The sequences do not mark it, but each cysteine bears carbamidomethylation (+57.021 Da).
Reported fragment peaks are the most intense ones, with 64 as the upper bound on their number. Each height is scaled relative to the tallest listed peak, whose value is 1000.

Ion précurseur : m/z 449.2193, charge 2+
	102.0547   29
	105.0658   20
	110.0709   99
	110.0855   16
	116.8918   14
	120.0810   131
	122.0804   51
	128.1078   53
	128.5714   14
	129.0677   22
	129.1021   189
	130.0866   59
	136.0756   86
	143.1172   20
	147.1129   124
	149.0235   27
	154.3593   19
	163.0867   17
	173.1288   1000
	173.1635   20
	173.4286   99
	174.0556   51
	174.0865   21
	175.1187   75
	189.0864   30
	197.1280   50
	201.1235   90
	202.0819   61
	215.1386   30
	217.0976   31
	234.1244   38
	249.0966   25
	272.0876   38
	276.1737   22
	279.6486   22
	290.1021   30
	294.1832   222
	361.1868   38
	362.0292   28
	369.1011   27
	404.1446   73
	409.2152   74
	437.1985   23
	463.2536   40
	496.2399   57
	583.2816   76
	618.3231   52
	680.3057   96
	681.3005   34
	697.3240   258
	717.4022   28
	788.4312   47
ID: SINSSDFK, probability 99%
Molecular formula: C38H60N10O15 | Mass error: +0.1 ppm | Intensity explained: 67% | Bonds covered: 6 of 7 | Protein match: Chaperone protein HtpG (htpG, Q8RGH4) | Organism: Fusobacterium nucleatum | Observed mass: 896.424 Da | Order not shown by the fragments: S1-I2
Peak assignments: Imm-F = 120.0810, y1-18 = 129.1021, y1-17 = 130.0866, y1 = 147.1129, a2 = 173.1288, internal NS-28 = 174.0865, b2 = 201.1235, internal NS = 202.0819, internal SSD-18 = 272.0876, y2-18 = 276.1737, internal SSD = 290.1021, y2 = 294.1832, internal NSSD = 404.1446, y3 = 409.2152, y4 = 496.2399, y5 = 583.2816, y6-17 = 680.3057, y6 = 697.3240

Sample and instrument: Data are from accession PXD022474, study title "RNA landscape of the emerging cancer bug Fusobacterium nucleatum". Biological source: Fusobacterium nucleatum subsp. nucleatum ATCC 23726. The proteins had been digested by trypsin. Instrument used: Orbitrap Fusion. Fragmentation used: HCD.